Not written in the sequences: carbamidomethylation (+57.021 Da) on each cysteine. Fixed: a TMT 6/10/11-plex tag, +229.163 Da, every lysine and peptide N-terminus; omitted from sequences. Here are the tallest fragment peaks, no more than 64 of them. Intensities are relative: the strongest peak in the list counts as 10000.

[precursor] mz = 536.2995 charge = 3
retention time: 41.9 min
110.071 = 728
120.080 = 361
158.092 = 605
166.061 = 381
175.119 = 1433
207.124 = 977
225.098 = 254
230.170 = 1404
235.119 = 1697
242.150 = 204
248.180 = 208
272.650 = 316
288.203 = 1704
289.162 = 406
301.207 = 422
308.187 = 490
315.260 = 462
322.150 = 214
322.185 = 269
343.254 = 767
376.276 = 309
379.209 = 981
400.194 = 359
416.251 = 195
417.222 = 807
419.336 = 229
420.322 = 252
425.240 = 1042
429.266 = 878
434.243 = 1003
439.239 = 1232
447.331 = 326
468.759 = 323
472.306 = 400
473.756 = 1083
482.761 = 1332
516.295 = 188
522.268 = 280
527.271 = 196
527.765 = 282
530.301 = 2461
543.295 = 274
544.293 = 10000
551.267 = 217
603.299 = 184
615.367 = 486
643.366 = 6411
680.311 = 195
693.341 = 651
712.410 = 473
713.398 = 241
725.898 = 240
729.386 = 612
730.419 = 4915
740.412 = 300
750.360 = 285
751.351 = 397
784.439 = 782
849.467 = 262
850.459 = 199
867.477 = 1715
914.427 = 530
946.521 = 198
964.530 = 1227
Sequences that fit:
1. AQDVPHSLLQGGR, 99%
Chemical formula: C66[13C]4H116N21[15N]O21; Monoisotopic mass: 1605.8790 Da; Precursor error: -1.4 ppm; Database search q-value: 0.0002; Taxon: Mus musculus; Observed mass: 1605.877 Da; Residues the ladder does not order: none
Fragment assignments:
  175.119 y1
  289.162 y3
  417.222 y4
  530.301 y5
  730.419 y7
  867.477 y8
  434.243 y8++
  964.530 y9
  301.207 b1
  429.266 b2
  544.293 b3
  643.366 b4
  740.412 b5
  439.239 b6++
  482.761 b7++
  158.092 y1-NH3
  400.194 y4-NH3
  712.410 y7-H2O
  713.398 y7-NH3
  849.467 y8-H2O
  850.459 y8-NH3
  425.240 y8-H2O++
  946.521 y9-H2O
  527.271 b3-NH3
  516.295 a3
  615.367 a4
  207.124 PH-CO internal
  225.098 HS internal
  235.119 PH internal
  242.150 LQ internal
  322.150 PHS internal
  110.071 H immonium
  230.170 whole tag

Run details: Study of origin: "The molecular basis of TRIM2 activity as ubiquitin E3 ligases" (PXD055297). Organisms in this study: Homo sapiens and Mus musculus. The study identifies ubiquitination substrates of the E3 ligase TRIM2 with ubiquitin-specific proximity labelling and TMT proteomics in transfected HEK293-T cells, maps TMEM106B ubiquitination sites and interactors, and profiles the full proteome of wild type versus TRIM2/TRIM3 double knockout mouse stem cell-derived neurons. Experimental condition: method: TMT isobaric labelling, high pH reversed-phase fractionation, nanoLC-MS/MS DDA; fraction: fraction 10. Digestion protease: trypsin. Fragmentation was done with HCD.